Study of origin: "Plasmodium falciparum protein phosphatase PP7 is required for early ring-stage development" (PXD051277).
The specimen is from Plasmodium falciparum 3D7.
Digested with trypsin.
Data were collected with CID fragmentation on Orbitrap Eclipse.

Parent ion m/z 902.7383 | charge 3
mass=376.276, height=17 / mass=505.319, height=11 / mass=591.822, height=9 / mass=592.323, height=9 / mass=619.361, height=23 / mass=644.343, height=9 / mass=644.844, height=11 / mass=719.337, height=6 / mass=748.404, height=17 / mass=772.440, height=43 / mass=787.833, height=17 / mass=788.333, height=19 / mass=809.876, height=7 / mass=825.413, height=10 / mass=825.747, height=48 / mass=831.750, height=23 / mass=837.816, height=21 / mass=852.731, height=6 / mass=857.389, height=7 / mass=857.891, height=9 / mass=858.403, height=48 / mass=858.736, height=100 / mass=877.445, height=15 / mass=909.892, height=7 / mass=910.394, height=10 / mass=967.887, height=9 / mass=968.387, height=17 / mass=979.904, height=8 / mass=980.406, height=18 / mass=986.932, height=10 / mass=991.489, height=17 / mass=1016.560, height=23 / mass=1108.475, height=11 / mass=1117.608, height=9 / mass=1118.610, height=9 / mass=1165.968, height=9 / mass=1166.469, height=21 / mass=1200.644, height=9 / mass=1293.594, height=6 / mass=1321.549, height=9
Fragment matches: {"376.276": "y_1", "505.319": "y_2", "619.361": "y_3", "748.404": "y_4", "772.440": "b_5", "877.445": "y_5", "967.887": "y_13++", "968.387": "y_13++ isotope", "991.489": "y_6", "1016.560": "b_7", "1117.608": "b_8", "1118.610": "b_8 isotope", "1200.644": "b_9-H2O", "1321.549": "y_8"}
Top candidate: (+229.16)-DILSNPFTTS(+79.97)S(+79.97)YNEENEK(+229.16)
Estimated confidence: 60%
Also possible: (+229.16)-DILSNPFTT(+79.97)SS(+79.97)YNEENEK(+229.16) (25%)
Same sequence; the site is what is uncertain.
Species: Plasmodium falciparum; Neutral mass: 2705.193 Da